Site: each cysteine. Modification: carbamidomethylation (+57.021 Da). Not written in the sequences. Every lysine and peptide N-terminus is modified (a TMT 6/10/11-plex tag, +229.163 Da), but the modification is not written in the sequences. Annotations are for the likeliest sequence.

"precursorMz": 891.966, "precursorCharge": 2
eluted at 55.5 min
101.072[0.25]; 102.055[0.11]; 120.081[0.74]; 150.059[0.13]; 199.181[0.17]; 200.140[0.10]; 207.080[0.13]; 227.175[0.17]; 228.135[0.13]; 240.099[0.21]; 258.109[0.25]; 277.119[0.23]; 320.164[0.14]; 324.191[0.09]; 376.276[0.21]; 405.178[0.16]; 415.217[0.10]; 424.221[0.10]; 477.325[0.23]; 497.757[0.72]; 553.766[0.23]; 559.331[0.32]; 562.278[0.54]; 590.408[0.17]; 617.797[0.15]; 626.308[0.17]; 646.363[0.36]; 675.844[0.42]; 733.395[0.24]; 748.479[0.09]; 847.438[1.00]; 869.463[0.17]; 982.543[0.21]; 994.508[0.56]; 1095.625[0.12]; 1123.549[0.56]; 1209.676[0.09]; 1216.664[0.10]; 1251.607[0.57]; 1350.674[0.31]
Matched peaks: 847.44 [b6]; 120.08 [Imm-F]; 1251.61 [b9]; 1123.55 [b8]; 994.51 [b7]; 646.36 [b4]; 559.33 [b3]; 1350.67 [b10]; 258.11 [EQ internal]; 101.07 [Imm-Q]; 733.40 [b5]; 277.12 [FE internal]; 240.10 [EQ-H2O internal]; 227.18 [IL internal]; 199.18 [IL-CO internal]; 405.18 [FEQ internal]; 320.16 [y3]; 207.08 [y2]; 150.06 [y1]; 228.14 [QV internal]; 102.06 [Imm-E]; 200.14 [QV-CO internal]
Putative peptide: SELSSNFEQVILGM
Chance of being right: 99%
Runners-up: none
Modifications: only the fixed ones
Theoretical neutral mass: 1781.9072 Da
Intensity explained: 64%
Measured neutral mass: 1781.917 Da

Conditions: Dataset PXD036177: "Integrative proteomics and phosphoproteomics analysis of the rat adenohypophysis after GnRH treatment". Taxon: Rattus norvegicus. Adenohypophysis lysed in 8 M urea, reduced, alkylated, trypsin digested, TMT labelled, high-pH reverse-phase fractionated, IMAC phosphopeptide enrichment; EASY-nLC 1200 nanoLC coupled to Q Exactive HF-X, DDA, MaxQuant. Sample conditions: material: adenohypophysis; multiplexed conditions: negative control and GnRH (gonadorelin) treated. The protease here was trypsin. Fragmentation by HCD.